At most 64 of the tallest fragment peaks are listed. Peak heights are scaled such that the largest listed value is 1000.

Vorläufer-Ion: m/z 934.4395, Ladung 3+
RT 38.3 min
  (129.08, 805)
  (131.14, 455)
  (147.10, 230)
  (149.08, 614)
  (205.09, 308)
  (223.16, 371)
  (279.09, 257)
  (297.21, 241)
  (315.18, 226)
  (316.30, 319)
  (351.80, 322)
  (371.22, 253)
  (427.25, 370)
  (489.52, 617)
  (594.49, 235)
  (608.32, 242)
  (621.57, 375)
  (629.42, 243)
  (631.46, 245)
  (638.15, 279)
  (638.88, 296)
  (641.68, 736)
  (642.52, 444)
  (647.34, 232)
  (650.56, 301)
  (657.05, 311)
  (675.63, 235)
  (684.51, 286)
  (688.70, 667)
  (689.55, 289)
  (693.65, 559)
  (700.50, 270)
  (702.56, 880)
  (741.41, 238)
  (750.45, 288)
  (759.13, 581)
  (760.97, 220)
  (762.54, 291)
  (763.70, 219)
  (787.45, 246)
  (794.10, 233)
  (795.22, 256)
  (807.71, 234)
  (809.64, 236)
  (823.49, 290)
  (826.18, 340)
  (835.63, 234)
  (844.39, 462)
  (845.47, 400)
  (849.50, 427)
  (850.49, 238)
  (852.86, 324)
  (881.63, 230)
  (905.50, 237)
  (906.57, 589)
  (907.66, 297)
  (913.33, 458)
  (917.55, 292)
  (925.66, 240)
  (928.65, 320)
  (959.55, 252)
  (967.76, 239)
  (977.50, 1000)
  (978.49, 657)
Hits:
#1 HSTPHAAFQPNSQIGEEM(+15.99)SQNSFIK	0.90
Modifications: oxidation on M18 | Monoisotopic mass: 2800.2875 Da | Error: +3.3 ppm | Intensity explained: 33% | From protein: Apoptotic chromatin condensation inducer in the nucleus (ACIN1, Q9UKV3) | Stretches of unproven order: H1-T3, H5-A6, P10-N11, S12-I14, E16-M18, S19-Q20, N21-I24
Ion assignments:
y1: 147.10
y5: 608.32
y7: 823.49
y14++: 807.71
y16++: 913.33
y21+++: 794.10
y22+++: 826.18
b6: 631.46
b6++: 316.30
b7++: 351.80
b8: 849.50
b9++: 489.52
b14++: 759.13
b15++: 787.45
y1-H2O: 129.08
b9-H2O: 959.55
b12-H2O++: 629.42
b13++ or b7: 702.56
prec-H2O+++: 928.65
b8 isotope: 850.49

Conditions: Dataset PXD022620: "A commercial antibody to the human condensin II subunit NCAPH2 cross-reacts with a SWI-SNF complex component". Organism(s): Homo sapiens. The study tests whether a commercial polyclonal anti-NCAPH2 antibody (B276) used to probe the condensin II interactome also pulls down SWI/SNF chromatin remodelling complex components. Immunoprecipitations from human HEK-293T nuclear lysates (crosslinked or not) with B276 were analysed by LC-MS/MS and scored against controls for enrichment. Conditions of this sample: extract: on-bead tryptic digest of immunoprecipitate; method: Orbitrap Fusion. Cleavage enzyme: trypsin. Method used for fragmentation: HCD. Fragment tolerance: 0.5 m/z.